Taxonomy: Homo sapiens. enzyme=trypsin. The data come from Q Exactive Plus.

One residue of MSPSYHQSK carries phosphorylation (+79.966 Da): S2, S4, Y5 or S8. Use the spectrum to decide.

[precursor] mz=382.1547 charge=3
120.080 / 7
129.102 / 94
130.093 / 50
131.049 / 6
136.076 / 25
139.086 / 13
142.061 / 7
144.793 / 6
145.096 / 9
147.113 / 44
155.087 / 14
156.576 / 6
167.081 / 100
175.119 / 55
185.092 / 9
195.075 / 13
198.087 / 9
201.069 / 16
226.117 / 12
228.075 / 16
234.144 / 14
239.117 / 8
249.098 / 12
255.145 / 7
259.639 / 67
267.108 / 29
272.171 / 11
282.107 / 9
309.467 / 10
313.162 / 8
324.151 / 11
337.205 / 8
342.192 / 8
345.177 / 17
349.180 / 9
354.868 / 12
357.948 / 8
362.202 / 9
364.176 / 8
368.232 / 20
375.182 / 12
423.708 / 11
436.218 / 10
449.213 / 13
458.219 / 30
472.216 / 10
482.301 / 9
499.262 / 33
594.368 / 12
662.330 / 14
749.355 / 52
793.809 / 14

site: S2 | peptide: MS(ph)PSYHQSK. Looking at y6++ at 375.182, y7++ at 423.708 and y6 at 749.355, the match is with S2, not with S4. Ion(s) y6++ at 375.182, y5 at 662.330 and y6 at 749.355: match for S2, no match for Y5. The ions y2 at 234.144, y4 at 499.262 and y6 at 749.355 fit S2 and not S8.

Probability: 99%
Identified fragments: y1 at 147.113 | y2 at 234.144 | y3 at 362.202 | y4 at 499.262 | y5 at 662.330 | y6 at 749.355 | y6++ at 375.182 | y7++ at 423.708 | y1-H2O at 129.102 | y3-NH3 at 345.177 | y8-H3PO4++ at 458.219 | b2-H3PO4 at 201.069 | immonium Y at 136.076